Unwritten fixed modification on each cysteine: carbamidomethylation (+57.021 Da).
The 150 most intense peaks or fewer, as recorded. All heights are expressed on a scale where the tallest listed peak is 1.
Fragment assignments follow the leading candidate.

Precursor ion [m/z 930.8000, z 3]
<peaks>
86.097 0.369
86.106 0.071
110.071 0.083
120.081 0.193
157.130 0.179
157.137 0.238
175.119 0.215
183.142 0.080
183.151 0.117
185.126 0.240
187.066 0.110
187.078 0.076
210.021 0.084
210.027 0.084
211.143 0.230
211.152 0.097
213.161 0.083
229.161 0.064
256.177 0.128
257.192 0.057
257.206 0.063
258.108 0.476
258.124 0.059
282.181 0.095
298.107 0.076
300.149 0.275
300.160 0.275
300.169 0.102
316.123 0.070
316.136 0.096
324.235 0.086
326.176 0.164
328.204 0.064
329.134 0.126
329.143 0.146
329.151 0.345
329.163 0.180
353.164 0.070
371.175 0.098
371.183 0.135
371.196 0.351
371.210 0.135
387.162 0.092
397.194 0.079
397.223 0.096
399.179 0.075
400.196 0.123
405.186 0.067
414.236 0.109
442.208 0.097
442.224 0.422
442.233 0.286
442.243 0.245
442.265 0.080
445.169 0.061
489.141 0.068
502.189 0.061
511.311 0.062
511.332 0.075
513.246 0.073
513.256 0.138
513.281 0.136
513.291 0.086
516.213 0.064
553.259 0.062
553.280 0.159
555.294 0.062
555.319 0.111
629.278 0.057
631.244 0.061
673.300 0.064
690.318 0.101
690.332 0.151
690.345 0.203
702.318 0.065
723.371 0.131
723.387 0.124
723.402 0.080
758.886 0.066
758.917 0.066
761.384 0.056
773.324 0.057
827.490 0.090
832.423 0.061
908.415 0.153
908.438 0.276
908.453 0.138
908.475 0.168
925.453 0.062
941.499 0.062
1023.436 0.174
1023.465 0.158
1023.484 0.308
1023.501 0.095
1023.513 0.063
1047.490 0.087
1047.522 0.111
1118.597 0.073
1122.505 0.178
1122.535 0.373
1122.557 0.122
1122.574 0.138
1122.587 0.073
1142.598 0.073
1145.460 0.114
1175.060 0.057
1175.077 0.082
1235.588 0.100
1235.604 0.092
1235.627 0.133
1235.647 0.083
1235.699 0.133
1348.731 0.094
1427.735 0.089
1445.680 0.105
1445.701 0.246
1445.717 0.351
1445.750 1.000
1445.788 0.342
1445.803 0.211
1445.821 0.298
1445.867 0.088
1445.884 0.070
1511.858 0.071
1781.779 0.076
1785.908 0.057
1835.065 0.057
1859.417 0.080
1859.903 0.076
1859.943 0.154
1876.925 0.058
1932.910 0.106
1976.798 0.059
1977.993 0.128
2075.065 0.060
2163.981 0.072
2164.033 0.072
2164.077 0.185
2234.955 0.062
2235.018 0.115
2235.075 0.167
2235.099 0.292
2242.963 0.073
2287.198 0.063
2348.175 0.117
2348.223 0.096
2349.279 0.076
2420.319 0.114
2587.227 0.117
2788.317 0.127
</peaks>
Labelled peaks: y1 +R = 175.119; y5 = 553.280; y6 +H = 690.332; y7 +A = 761.384; y8 +F = 908.438; y9 +D = 1023.465; y10 +V = 1122.535; y11 +L = 1235.627; y13 +PL = 1445.750; y13^2 = 723.387; y14^2 +A = 758.886; y15^2 +F = 832.423; y17^2 +EG = 925.453; y19^2 +DE = 1047.490; y22^2 +IAA = 1175.077; b2 +AI = 185.126; b3 +D = 300.160; b4 +A = 371.196; b5 +A = 442.233; b6 +I = 555.319; y6-17 = 673.300; y10-17^2 = 553.259; y13-18 = 1427.735; b24-18^2 = 1235.604; a5 = 414.236; internal DAA = 258.108; internal APL = 282.181; imm(L/I) = 86.097; imm(H) = 110.071; imm(F) = 120.081
Leading candidate: AIDAAIAADEEGFAPLLVDFAHSYGAR
Reliability: high
Error: +4.3 ppm; Cleavages seen: 18 of 26

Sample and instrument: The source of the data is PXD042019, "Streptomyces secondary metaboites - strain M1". Taxonomy: Streptomyces globisporus. Recorded for this sample: strain: M1 (rhizosphere isolate); material: mycelium (intracellular proteins); time: 3 days; extract: tryptic/Lys-C peptides of TCA-precipitated protein. Proteins were proteolysed with trypsin. The data come from TripleTOF 5600.